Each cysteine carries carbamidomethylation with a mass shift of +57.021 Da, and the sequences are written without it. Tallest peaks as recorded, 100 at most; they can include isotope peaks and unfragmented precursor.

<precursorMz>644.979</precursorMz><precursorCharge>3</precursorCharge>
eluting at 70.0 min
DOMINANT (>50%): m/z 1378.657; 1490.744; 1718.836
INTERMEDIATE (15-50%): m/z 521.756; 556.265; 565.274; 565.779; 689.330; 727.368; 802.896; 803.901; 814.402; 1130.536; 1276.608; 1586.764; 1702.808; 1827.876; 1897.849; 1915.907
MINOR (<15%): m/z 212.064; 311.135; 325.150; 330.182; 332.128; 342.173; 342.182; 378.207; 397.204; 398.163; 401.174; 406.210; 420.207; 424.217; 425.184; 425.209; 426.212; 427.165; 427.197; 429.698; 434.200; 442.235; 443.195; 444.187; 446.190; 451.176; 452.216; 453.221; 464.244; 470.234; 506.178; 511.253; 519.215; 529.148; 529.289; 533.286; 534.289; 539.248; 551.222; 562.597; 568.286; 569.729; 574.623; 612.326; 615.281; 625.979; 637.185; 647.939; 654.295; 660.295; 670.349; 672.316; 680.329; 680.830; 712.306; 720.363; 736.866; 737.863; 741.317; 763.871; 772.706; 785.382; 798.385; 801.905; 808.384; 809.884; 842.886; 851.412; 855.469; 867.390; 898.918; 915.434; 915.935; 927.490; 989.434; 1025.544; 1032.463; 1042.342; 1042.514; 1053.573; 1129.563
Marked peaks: 420.207 y3+ +NMR | 533.286 y4+ +L | 670.349 y5+ +H | 727.368 y6+ +G | 814.402 y7+ +S | 927.490 y8+ +L | 464.244 y8++ | 1042.514 y9+ +D | 521.756 y9++ | 1129.563 y10+ +S | 565.274 y10++ | 1276.608 y11+ +F | 689.330 y12++ +T | 1490.744 y13+ +I | 802.896 y14++ +N | 1718.836 y15+ +N | 443.195 b4+ | 556.265 b5+ +I | 680.329 y12-H2O++ | 736.866 y13-H2O++ | 1586.764 y14-H2O+ | 851.412 y15-NH3++ | 311.135 b3-H2O+ | 425.184 b4-H2O+ | 539.248 b5-NH3+ | 989.434 b9-NH3+ | 534.289 y4+ isotope | 565.779 y10++ isotope | 680.830 y12-H2O++ isotope
Best match: DVNNITFSDLSGHLNMR (confidence 99%)
PTMs: none | Elemental formula: C81H129N25O28S | Bond coverage: 13 of 16 | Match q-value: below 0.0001 | Organism: Flavobacterium johnsoniae | Measured neutral mass: 1931.915 Da | Residues the ladder does not order: D1-V2, N15-R17

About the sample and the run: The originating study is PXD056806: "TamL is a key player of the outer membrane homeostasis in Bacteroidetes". Sample: Flavobacterium johnsoniae. Sample conditions: medium: CYE medium. The peptides come from proteins digested with trypsin. What were the spectra measured on? timsTOF Pro.